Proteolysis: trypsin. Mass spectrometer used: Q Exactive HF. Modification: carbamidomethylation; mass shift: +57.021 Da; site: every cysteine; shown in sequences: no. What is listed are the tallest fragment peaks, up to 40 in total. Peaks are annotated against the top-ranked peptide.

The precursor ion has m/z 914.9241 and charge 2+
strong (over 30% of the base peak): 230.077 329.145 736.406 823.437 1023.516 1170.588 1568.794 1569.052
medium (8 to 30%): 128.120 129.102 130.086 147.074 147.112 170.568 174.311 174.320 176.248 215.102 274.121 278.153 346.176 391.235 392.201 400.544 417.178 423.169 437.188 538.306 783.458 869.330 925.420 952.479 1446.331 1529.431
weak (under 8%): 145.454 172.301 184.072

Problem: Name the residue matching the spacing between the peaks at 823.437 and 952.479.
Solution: Delta = 129.042; match: glutamate (E) (residue mass 129.043).

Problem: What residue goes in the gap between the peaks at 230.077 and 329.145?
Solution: Difference 99.068, in line with valine (V) (residue mass 99.068).

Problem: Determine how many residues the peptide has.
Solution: A total of 17 residues.

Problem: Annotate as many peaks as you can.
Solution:
* 129.10 = y1-18
* 130.09 = y1-17
* 147.11 = y1
* 215.10 = internal DV
* 230.08 = b2
* 278.15 = y2
* 329.15 = b3
* 346.18 = internal PTF
* 391.24 = y3
* 392.20 = internal FLM
* 538.31 = y4
* 736.41 = y6
* 823.44 = y7
* 952.48 = y8
* 1023.52 = y9
* 1170.59 = y10

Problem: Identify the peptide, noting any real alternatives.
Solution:
#1 NDVGDSAFAESPTFLMK: very strong, 99%

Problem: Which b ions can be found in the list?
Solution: b2 and b3.